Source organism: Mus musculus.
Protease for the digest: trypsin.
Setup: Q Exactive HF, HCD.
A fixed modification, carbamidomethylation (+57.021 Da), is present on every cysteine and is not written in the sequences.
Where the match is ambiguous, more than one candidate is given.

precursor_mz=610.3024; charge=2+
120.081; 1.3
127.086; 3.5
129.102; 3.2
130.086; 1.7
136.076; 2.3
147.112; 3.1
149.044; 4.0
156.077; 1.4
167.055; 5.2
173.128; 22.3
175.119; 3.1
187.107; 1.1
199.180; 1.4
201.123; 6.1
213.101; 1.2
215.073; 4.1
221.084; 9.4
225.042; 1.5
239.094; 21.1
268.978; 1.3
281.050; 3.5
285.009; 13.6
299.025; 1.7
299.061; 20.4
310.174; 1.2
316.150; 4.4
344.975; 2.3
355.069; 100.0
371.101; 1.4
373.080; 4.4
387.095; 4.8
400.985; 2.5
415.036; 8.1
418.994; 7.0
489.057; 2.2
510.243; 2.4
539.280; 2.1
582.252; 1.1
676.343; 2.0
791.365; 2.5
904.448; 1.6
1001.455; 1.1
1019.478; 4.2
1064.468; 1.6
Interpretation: SIDIDHTQYK
How sure: very high, 98%
PTMs: none
Mass error: +1.8 ppm
Bond coverage: 7 of 9
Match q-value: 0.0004
Measured neutral mass: 1218.590 Da
Order not shown by the fragments: S1-I2, T7-Q8
Fragment assignments: 173.128 = a2 | 201.123 = b2 | 316.150 = b3 | 1019.478 = y8 | 129.102 = y1-H2O | 147.112 = y1 | 791.365 = y6 | 510.243 = y8++ | 136.076 = immonium Y | 539.280 = y4 | 676.343 = y5 | 130.086 = y1-NH3 | 904.448 = y7 | 310.174 = y2